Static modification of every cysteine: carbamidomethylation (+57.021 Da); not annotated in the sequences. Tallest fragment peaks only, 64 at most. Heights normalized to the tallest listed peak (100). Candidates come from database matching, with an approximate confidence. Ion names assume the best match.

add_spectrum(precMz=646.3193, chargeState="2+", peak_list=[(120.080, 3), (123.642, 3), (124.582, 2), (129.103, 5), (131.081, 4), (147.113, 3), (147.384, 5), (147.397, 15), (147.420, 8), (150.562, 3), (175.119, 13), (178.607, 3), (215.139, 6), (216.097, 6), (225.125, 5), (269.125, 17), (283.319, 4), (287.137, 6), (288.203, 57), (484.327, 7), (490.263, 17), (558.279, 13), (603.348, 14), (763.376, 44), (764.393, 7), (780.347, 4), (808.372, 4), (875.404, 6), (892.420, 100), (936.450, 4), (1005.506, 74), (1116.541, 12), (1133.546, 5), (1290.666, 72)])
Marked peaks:
y1+ +R 175.119
y2+ +I 288.203
y4+ +SD 490.263
y5+ +L 603.348
y6+ +C 763.376
y7+ +E 892.420
y8+ +L 1005.506
b3+ +ASQ 287.137
y9-NH3+ 1116.541
y9-H2O++ 558.279
b3-H2O+ 269.125
a2+ 131.081
int SQ 216.097
Potential peptides:
1) ASQLECLSDIR (0.99)
Molecular formula: C52H90N16O20S
Monoisotopic mass: 1290.6238 Da
Explained intensity: 68%
Stretches of unproven order: A1-Q3, S8-D9

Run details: Organisms in this study: Spodoptera frugiperda and Trichoplusia ni. Digestion was done with trypsin. Charge deconvolution was applied to those fragments whose charge was readable.